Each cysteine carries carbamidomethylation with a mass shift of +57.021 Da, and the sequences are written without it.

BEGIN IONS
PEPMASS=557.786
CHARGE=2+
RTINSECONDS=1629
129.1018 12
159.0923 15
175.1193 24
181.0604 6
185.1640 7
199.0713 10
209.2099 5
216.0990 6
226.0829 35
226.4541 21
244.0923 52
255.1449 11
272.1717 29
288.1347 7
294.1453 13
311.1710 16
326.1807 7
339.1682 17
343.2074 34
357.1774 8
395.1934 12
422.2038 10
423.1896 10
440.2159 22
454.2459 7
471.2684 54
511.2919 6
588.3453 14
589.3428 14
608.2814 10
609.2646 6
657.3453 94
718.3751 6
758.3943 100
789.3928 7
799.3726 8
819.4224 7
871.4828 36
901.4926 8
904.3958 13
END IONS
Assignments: 175.12 is y1 +R | 272.17 is y2 +P | 343.21 is y3 +A | 471.27 is y4 +Q | 657.35 is y5 +W | 758.39 is y6 +T | 871.48 is y7 +L | 244.09 is b2 +EN | 357.18 is b3 +L | 255.14 is y2-17 | 326.18 is y3-17 | 454.25 is y4-17 | 226.08 is b2-18 | 339.17 is b3-18 | 440.22 is b4-18 | 216.10 is a2 | 288.13 is internal TW | 159.09 is imm(W)
Candidate: ENLTWQAPR
Conf.: high, 99%
Modifications: none | Chemical formula: C49H75N15O15 | Calculated mass: 1113.5567 Da | Bonds covered: 7 of 8

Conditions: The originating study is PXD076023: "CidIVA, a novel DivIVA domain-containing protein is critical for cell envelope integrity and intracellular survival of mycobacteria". Experimental condition: organism: Mycobacterium smegmatis; material: cell lysate immunoprecipitate; treatment: anti-FLAG pull-down; time: 12 h growth. The peptides come from proteins digested with trypsin. Fragmentation was carried out by HCD, with orbitrap as the instrument.